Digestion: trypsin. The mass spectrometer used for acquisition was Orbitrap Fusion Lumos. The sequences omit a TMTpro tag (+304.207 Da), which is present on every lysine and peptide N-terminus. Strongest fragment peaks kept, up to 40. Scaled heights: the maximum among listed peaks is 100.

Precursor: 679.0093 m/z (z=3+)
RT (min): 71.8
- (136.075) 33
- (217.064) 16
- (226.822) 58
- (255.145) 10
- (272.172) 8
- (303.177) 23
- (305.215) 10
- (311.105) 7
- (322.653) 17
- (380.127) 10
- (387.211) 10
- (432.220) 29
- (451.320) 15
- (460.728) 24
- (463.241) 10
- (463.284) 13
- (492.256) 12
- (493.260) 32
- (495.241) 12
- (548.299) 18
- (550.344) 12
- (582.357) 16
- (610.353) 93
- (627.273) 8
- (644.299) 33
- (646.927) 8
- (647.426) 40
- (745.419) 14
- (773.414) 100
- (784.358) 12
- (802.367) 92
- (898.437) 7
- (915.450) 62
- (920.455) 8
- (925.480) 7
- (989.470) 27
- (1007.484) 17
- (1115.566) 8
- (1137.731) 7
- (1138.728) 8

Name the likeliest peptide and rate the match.
TGFYM[Oxidation]SLIGTPDEQR [99%]

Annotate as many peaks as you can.
303.18 -> y(2) | 432.22 -> y(3) | 644.30 -> y(5) | 322.65 -> y(5)^2 | 802.37 -> y(7) | 915.45 -> y(8) | 1115.57 -> y(10) | 463.28 -> b(2) | 610.35 -> b(3) | 773.41 -> b(4) | 920.46 -> b(5) | 1007.48 -> b(6) | 627.27 -> y(5)-17 | 784.36 -> y(7)-18 | 989.47 -> b(6)-18 | 582.36 -> a(3) | 745.42 -> a(4) | 311.11 -> int. YM[Oxidation] | 136.08 -> imm Y | 305.22 -> tag ion

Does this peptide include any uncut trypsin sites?
No site was missed.

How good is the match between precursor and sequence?
Since the calculated m/z is 679.0090, the error works out to +0.4 ppm.